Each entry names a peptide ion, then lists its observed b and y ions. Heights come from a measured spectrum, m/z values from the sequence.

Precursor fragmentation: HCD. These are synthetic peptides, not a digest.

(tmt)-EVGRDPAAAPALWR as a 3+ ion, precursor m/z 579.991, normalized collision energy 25
175.119 / 10 = y1
321.690 / 3 = y5²⁺
336.206 / 6 = b4²⁺
359.213 / 2 = b1
393.719 / 100 = b5²⁺
458.281 / 1 = b2
476.772 / 1 = y9²⁺
477.764 / 2 = b7²⁺
513.282 / 3 = b8²⁺
548.801 / 5 = b9²⁺
632.846 / 7 = b11²⁺
642.372 / 8 = y5
689.388 / 21 = b12²⁺
690.381 / 8 = y13²⁺
713.409 / 4 = y6
782.428 / 11 = b13²⁺
784.446 / 5 = y7
952.536 / 46 = y9
1067.563 / 2 = y10
1096.595 / 1 = b9

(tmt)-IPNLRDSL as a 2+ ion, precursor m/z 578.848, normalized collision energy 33
132.102 / 3 = y1
219.134 / 7 = y2
334.161 / 2 = y3
343.254 / 100 = b1
407.725 / 3 = y7²⁺
412.271 / 18 = b5²⁺
469.785 / 39 = b6²⁺
490.262 / 2 = y4
513.301 / 11 = b7²⁺
554.350 / 16 = b3
603.346 / 3 = y5
667.434 / 9 = b4
717.389 / 2 = y6
814.442 / 93 = y7

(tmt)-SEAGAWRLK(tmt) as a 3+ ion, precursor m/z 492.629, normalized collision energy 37
245.184 / 2 = y2²⁺
317.202 / 10 = b1
323.234 / 4 = y3²⁺
376.276 / 80 = y1
416.274 / 5 = y4²⁺
446.245 / 29 = b2
451.792 / 3 = y5²⁺
480.303 / 6 = y6²⁺
489.360 / 93 = y2
494.264 / 40 = b7²⁺
515.822 / 44 = y7²⁺
517.282 / 16 = b3
550.806 / 7 = b8²⁺
574.303 / 60 = b4
580.343 / 13 = y8²⁺
645.341 / 100 = b5
831.420 / 12 = b6
959.599 / 3 = y6
1030.636 / 2 = y7

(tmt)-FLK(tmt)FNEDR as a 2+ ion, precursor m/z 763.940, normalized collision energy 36
175.119 / 100 = y1
290.146 / 47 = y2
377.239 / 21 = b1
419.188 / 4 = y3
490.323 / 12 = b2
497.828 / 3 = b4²⁺
519.282 / 3 = y6²⁺
533.231 / 6 = y4
554.850 / 7 = b5²⁺
575.825 / 5 = y7²⁺
619.371 / 8 = b6²⁺
676.884 / 71 = b7²⁺
680.300 / 10 = y5
847.581 / 14 = b3
1037.558 / 9 = y6
1108.692 / 10 = b5
1150.642 / 16 = y7
1237.734 / 22 = b6
1352.761 / 66 = b7

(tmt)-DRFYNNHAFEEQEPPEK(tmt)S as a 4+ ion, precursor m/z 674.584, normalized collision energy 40
106.050 / 1 = y1
345.205 / 57 = y4²⁺
392.863 / 20 = b7³⁺
393.732 / 100 = y5²⁺
416.542 / 19 = b8³⁺
463.240 / 5 = b5²⁺
463.308 / 38 = y2
465.565 / 5 = b9³⁺
501.298 / 3 = b2
508.579 / 13 = b10³⁺
520.262 / 51 = b6²⁺
551.593 / 8 = b11³⁺
588.791 / 96 = b7²⁺
592.350 / 30 = y3
594.280 / 3 = b12³⁺
624.310 / 74 = b8²⁺
648.367 / 2 = b3
689.403 / 88 = y4
697.844 / 24 = b9²⁺
762.365 / 28 = b10²⁺
786.456 / 48 = y5
811.430 / 1 = b4
826.886 / 20 = b11²⁺
890.916 / 7 = b12²⁺
915.498 / 2 = y6
925.473 / 3 = b5
955.437 / 2 = b13²⁺
1024.482 / 1 = y15²⁺
1039.516 / 15 = b6
1176.575 / 3 = b7
1247.612 / 1 = b8

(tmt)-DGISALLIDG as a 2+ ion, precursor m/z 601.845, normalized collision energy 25
191.066 / 11 = y2
304.150 / 17 = y3
417.234 / 3 = y4
515.303 / 4 = b3
602.335 / 27 = b4
673.372 / 34 = b5
786.456 / 91 = b6
899.540 / 100 = b7
1012.624 / 5 = b8

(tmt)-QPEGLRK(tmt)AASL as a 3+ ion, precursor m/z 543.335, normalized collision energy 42
132.102 / 7 = y1
219.134 / 14 = y2
358.229 / 100 = b1
437.787 / 1 = y6²⁺
455.282 / 4 = b2
455.769 / 6 = b6²⁺
494.329 / 1 = y7²⁺
522.840 / 34 = y8²⁺
584.324 / 21 = b3
587.361 / 2 = y9²⁺
635.888 / 48 = y10²⁺
641.346 / 18 = b4
669.917 / 1 = b8²⁺
718.466 / 7 = y5
754.430 / 5 = b5
910.531 / 2 = b6
1044.673 / 1 = y8
1270.768 / 6 = y10

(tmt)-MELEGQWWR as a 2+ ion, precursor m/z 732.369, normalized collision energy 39
175.119 / 19 = y1
361.211 / 10 = b1
490.253 / 13 = b2
547.278 / 2 = y3
603.337 / 7 = b3
675.336 / 1 = y4
732.358 / 100 = y5
789.401 / 6 = b5
861.400 / 3 = y6
917.460 / 16 = b6
974.484 / 6 = y7
1103.539 / 8 = b7

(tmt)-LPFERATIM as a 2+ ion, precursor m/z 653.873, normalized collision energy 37
150.058 / 3 = y1
263.142 / 3 = y2
343.254 / 46 = b1
436.763 / 10 = b5²⁺
440.307 / 1 = b2
472.282 / 2 = b6²⁺
522.806 / 11 = b7²⁺
579.348 / 7 = b8²⁺
587.375 / 8 = b3
591.328 / 9 = y5
716.418 / 10 = b4
720.371 / 2 = y6
867.439 / 3 = y7
964.492 / 100 = y8

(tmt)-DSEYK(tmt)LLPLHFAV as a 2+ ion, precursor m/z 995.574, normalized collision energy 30
336.192 / 1 = y3
345.197 / 12 = b1
432.229 / 2 = b2
473.251 / 23 = y4
561.272 / 7 = b3
597.842 / 15 = b6²⁺
654.384 / 68 = b7²⁺
683.388 / 28 = y6
702.911 / 15 = b8²⁺
715.442 / 1 = y10²⁺
724.335 / 3 = b4
759.453 / 58 = b9²⁺
796.472 / 4 = y7
823.479 / 5 = y12²⁺
827.982 / 100 = b10²⁺
901.516 / 52 = b11²⁺
909.556 / 2 = y8
937.035 / 41 = b12²⁺
1081.593 / 9 = b5
1194.677 / 15 = b6
1307.761 / 36 = b7
1404.814 / 2 = b8
1429.877 / 1 = y10
1517.898 / 9 = b9
1645.952 / 2 = y12

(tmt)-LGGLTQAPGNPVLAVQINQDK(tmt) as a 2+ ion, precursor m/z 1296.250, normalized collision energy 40
343.254 / 25 = b1
376.276 / 74 = y1
400.276 / 13 = b2
457.297 / 31 = b3
491.303 / 16 = y2
570.381 / 39 = b4
619.361 / 14 = y3
671.429 / 37 = b5
733.404 / 33 = y4
799.488 / 100 = b6
846.488 / 21 = y5
870.525 / 80 = b7
974.547 / 25 = y6
1024.599 / 6 = b9
1073.615 / 20 = y7
1138.642 / 37 = b10
1144.652 / 23 = y8
1235.695 / 4 = b11
1257.736 / 14 = y9
1334.763 / 7 = b12
1447.847 / 6 = b13
1453.858 / 17 = y11
1518.884 / 3 = b14
1617.953 / 3 = b15
1721.975 / 10 = y14

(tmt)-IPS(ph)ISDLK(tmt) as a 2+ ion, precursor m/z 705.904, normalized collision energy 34
343.254 / 100 = b1
376.276 / 14 = y1
440.307 / 1 = b2
489.360 / 30 = y2
534.781 / 2 = y7²⁺
604.387 / 4 = y3
691.419 / 9 = y4
804.503 / 7 = y5
922.448 / 1 = b6
1068.554 / 4 = y7

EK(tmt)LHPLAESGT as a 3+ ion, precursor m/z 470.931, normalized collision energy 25
120.066 / 58 = y1
177.087 / 18 = y2
264.119 / 3 = y3
369.229 / 63 = b4²⁺
417.755 / 11 = b5²⁺
474.297 / 31 = b6²⁺
487.308 / 8 = b2
509.816 / 49 = b7²⁺
574.337 / 100 = b8²⁺
600.392 / 21 = b3
617.853 / 71 = b9²⁺
646.364 / 66 = b10²⁺
737.451 / 45 = b4

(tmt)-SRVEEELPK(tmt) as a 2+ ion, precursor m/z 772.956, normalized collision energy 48
317.202 / 54 = b1
376.276 / 41 = y1
415.732 / 4 = b5²⁺
473.328 / 100 = y2
480.253 / 6 = b6²⁺
572.372 / 5 = b3
586.413 / 8 = y3
701.414 / 23 = b4
715.455 / 4 = y4
830.457 / 23 = b5
959.500 / 27 = b6
1072.609 / 9 = y7